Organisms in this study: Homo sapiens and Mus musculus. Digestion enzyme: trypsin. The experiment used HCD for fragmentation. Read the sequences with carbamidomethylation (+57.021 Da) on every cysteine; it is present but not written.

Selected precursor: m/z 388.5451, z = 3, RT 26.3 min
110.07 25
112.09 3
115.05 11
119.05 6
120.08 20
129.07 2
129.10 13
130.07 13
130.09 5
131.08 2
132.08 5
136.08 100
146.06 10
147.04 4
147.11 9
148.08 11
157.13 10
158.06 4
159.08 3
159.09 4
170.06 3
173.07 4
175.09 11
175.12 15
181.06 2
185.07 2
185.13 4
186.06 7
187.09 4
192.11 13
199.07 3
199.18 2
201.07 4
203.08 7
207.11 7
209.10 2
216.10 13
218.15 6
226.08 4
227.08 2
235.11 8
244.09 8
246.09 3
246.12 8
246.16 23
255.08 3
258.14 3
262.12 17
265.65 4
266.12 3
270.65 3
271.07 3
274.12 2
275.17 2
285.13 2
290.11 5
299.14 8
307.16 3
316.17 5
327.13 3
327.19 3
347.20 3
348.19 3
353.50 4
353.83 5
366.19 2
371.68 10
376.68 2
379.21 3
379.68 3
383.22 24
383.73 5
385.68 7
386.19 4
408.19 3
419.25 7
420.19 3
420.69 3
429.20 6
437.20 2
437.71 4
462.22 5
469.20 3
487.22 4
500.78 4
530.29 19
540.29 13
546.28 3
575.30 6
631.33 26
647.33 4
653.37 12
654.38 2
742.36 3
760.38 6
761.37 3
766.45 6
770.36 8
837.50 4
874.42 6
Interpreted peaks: 147.11: y1, 275.17: y2, 540.29: y4, 270.65: y4^2, 653.37: y5, 327.19: y5^2, 766.45: y6, 383.73: y6^2, 837.50: y7, 419.25: y7^2, 500.78: y8^2, 327.13: b2, 129.10: y1-H2O, 130.09: y1-NH3, 258.14: y2-NH3, 299.14: a2, 348.19: int YAL, 379.21: int LHQ, 110.07: Imm-H, 136.08: Imm-Y
Peptide candidates:
  YYALLHQQK: almost certain, 99%
Modified residues: none; Molecular formula: C55H82N14O14; Theoretical neutral mass: 1162.6135 Da; Error: -0.0 ppm; Intensity explained: 32%; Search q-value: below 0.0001; Order not shown by the fragments: H6-Q7